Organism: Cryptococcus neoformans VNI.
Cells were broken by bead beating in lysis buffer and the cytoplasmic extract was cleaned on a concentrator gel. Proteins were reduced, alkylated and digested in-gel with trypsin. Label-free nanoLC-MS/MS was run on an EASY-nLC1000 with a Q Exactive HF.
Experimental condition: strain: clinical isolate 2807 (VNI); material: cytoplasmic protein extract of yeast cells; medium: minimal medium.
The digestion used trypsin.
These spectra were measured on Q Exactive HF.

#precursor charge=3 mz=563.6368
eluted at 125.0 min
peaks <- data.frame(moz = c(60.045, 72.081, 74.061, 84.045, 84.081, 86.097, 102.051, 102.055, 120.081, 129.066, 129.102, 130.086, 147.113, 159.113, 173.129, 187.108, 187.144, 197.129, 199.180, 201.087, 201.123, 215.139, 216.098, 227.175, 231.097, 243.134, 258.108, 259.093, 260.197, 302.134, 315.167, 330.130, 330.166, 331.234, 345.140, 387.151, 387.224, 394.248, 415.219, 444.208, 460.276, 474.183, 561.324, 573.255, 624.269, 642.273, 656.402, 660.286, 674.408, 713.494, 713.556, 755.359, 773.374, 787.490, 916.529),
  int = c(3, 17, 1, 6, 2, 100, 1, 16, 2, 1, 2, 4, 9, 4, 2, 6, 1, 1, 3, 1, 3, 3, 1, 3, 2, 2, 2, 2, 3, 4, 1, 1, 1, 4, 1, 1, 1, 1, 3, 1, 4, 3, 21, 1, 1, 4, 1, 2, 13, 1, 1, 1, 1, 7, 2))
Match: VSGAEESLELLTEAIK (99%)
PTMs: none; Error: +0.3 ppm; Intensity explained: 96%; Cleavages seen: 13 of 15; Protein: phosphopyruvate hydratase (CNAG_03072, J9VGV0); Protein positions: 218-233; Order taken from the database: V1-S2, G3-A4
Peak assignments:
ion	m/z
L/I immonium	86.097
y5+	561.324
V immonium	72.081
E immonium	102.055
y6+	674.408
y1+	147.113
y7+	787.490
b2+	187.108
E-H2O immonium	84.045
b7-H2O+	642.273
y3+	331.234
a2+	159.113
y1-NH3+	130.086
y4+	460.276
int(TEA)	302.134
int(LL-CO)	199.180
y2+	260.197
int(SL)	201.123
int(LTEA)	415.219
int(LT)	215.139
S immonium	60.045
int(LL)	227.175
y1-H2O+	129.102
b7+	660.286
int(LE)	243.134
K-NH3 immonium	84.081
y8+	916.529
int(SL-CO)	173.129
int(TE)	231.097
int(EE)	259.093
int(GAE)	258.108
int(GAEE)	387.151
int(LT-CO)	187.144
int(AE)	201.087
b5+	444.208
b4+	315.167
int(SGA)	216.098
b6+	573.255
b8-H2O+	755.359
int(SGAE)	345.140
y7++	394.248
y1++	74.061
int(ESL)	330.166
b8+	773.374
int(AEE)	330.130
int(LT-H2O)	197.129
int(GA)	129.066
y6-H2O+	656.402